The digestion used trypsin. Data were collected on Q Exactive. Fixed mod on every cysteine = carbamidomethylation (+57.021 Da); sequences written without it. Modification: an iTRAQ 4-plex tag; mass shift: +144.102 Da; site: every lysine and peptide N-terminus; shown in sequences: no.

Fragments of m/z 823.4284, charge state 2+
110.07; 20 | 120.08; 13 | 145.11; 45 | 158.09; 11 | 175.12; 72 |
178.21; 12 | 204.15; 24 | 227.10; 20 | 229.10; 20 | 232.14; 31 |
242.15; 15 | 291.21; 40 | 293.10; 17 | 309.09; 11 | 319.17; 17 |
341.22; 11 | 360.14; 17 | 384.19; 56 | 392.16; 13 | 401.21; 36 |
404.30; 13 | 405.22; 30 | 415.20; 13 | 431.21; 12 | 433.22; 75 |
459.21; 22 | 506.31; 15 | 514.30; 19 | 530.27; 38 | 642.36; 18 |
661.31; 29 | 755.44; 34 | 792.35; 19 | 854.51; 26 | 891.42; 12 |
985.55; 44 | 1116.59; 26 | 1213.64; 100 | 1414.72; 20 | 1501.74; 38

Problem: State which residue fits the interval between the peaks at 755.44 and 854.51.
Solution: Measured gap 99.07 versus residue mass 99.07: a match to valine (V).

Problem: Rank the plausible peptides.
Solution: SSNPMMVLQLPER
ID confidence: 99%

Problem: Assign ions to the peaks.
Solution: 175.12 = y1, 401.21 = y3, 514.30 = y4, 642.36 = y5, 755.44 = y6, 854.51 = y7, 985.55 = y8, 1116.59 = y9, 1213.64 = y10, 1414.72 = y12, 232.14 = b1, 319.17 = b2, 433.22 = b3, 530.27 = b4, 661.31 = b5, 792.35 = b6, 891.42 = b7, 158.09 = y1-NH3, 384.19 = y3-NH3, 415.20 = b3-H2O, 204.15 = a1, 405.22 = a3, 227.10 = internal PE, 229.10 = internal PM, 242.15 = internal LQ, 341.22 = internal VLQ, 360.14 = internal PMM, 459.21 = internal PMMV, 145.11 = tag ion

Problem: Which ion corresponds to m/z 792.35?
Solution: Ion b6 is the peak at m/z 792.35: the first 6 residues (SSNPMM), charge 1+.